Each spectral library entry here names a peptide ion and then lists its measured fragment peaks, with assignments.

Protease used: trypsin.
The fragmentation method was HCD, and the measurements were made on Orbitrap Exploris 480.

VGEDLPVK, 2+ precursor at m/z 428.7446
102.055/74 = immonium E
110.072/100
113.979/52
115.087/66
120.081/201
129.103/432 = a2
130.087/66 = y1-NH3
147.114/205 = y1
152.637/55
157.098/145 = b2
169.134/90
175.120/189
185.129/58
185.166/71
186.125/146
196.200/50
197.129/189
199.181/201
227.106/73
227.176/114
274.887/52
302.098/63 = internal-GED
316.674/62
336.211/130
343.236/347 = y3
369.694/59
373.983/58
378.857/380
379.190/333
379.523/156
379.705/62
382.852/59
385.194/63
393.234/67
393.527/59
393.704/65
406.714/283
411.250/83
415.227/181
419.236/88
420.224/100
420.708/100
433.216/150
456.318/131 = y4
472.284/123
473.281/56
532.283/182
571.347/98 = y5
586.277/67
616.367/65
631.358/324
671.410/124
693.342/123
700.393/166 = y6
743.362/70
757.411/999 = y7
Reliability: secure

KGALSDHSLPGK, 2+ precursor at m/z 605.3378
101.057/20
101.108/20 = a1
129.103/250 = y1-H2O
130.087/31 = y1-NH3
147.114/94 = y1
155.082/19 = internal-PG
173.095/35
175.121/25
186.126/48 = b2
204.135/132 = y2
246.159/33
257.163/29 = b3
283.179/94 = y3-H2O
301.189/999 = y3
342.254/27 = a4
355.190/25 = b7²⁺
370.251/35 = b4
389.702/51 = b8-H2O²⁺
398.706/71 = b8²⁺
414.277/50 = y4
441.249/30
446.244/54 = b9-H2O²⁺
455.250/53 = b9²⁺
455.746/19
501.313/37 = y5
503.778/42 = b10²⁺
532.290/34 = b11²⁺
540.250/36
541.294/55 = y11²⁺
554.308/26 = b6-H2O
563.268/19
572.309/87 = b6
577.295/49
587.322/25
588.302/38
596.330/177 = precursor-H2O²⁺
638.361/68 = y6
639.374/27
653.333/19
668.313/39
709.372/58 = b7
724.384/19
753.403/53 = y7
763.387/44
778.402/36 = b8-H2O
781.391/65
796.396/113 = b8
840.421/107 = y8
841.441/39
863.499/39
864.477/26
873.468/25
874.462/39
881.492/134 = a9
882.478/59
891.474/197 = b9-H2O
909.485/640 = b9
909.710/22
935.486/19 = y9-H2O
953.517/47 = y9
1024.551/35 = y10
1063.547/57 = b11
1064.568/20 = y11-NH3
1081.569/171 = y11
Reliability: secure

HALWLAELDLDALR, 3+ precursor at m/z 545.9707
102.055/287 = immonium E
110.072/75 = immonium H
149.808/60
152.539/65
152.928/68
175.120/146 = y1
201.089/172 = internal-AE
201.125/90 = internal-LD-CO
209.105/178 = b2
229.119/144 = internal-LD
297.184/238
322.190/164 = b3
328.946/67
358.170/59
359.242/361 = y3
396.242/62
474.270/386 = y4
508.268/309 = b4
565.861/57
587.356/531 = y5
593.361/71 = a5
621.352/465 = b5
692.391/411 = b6
702.381/999 = y6
815.470/430 = y7
821.439/472 = b7
926.501/101 = y8-H2O
944.511/325 = y8
1015.540/117 = y9
1553.646/78
Reliability: secure

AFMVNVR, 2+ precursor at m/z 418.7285
104.054/92 = immonium M
110.072/43
120.081/509 = immonium F
120.092/32
128.971/16
129.103/29
136.077/44
147.114/17
175.120/136 = y1
186.125/35 = internal-VN-CO
191.119/543 = a2
197.130/33
203.121/64 = internal-MV-CO
214.121/44 = internal-VN
219.114/204 = b2
223.110/20
231.117/26 = internal-MV
234.147/24
235.149/31
237.140/23
251.124/42
257.162/18 = y2-NH3
279.122/20
309.676/22 = y5²⁺
335.398/19
345.163/24 = internal-MVN
371.205/30 = y3-NH3
388.233/189 = y3
401.229/23
402.222/24
416.570/52
416.899/25
470.275/21 = y4-NH3
487.217/36
487.302/459 = y4
497.245/25
555.824/59
618.343/999 = y5
624.348/34
669.413/21
674.390/48
765.414/55 = y6
Reliability: secure